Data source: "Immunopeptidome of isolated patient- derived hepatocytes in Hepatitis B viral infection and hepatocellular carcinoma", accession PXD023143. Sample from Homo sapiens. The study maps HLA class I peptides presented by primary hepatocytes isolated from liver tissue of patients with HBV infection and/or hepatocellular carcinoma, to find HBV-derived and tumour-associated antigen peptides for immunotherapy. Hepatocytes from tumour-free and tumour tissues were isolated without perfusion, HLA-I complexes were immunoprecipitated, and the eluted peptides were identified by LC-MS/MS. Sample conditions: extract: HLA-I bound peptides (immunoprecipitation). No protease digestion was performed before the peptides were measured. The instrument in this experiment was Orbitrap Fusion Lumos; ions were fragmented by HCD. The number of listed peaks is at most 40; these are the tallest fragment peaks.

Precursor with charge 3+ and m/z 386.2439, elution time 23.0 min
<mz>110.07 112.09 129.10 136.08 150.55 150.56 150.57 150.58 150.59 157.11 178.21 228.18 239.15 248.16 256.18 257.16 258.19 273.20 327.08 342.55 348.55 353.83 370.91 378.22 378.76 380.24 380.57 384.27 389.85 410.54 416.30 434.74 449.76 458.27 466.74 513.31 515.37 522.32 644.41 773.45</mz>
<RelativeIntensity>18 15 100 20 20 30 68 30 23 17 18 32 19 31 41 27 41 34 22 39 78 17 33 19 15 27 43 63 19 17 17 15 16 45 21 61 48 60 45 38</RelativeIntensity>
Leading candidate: RVKEEVRKL (prob. 0.99)
Modified residues: none; Formula: C50H93N17O14; Matched intensity: 42%; Backbone bonds with an ion: 5 of 8; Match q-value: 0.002; From protein: Structural maintenance of chromosomes protein 5 (SMC5, Q8IY18); Neutral mass: 1155.710 Da; Stretches of unproven order: R1-V2, R7-L9
Ions assigned: 416.30 is y(3) +RKL; 515.37 is y(4) +V; 258.19 is y(4)²⁺; 644.41 is y(5) +E; 773.45 is y(6) +E; 256.18 is b(2) +RV; 384.27 is b(3) +K; 513.31 is b(4) +E; 257.16 is b(4)²⁺; 378.22 is y(6)-H2O²⁺; 239.15 is b(2)-NH3; 248.16 is b(4)-H2O²⁺; 228.18 is a(2); 380.24 is precursor-H2O³⁺; 380.57 is precursor-NH3³⁺; 112.09 is R-NH3 immonium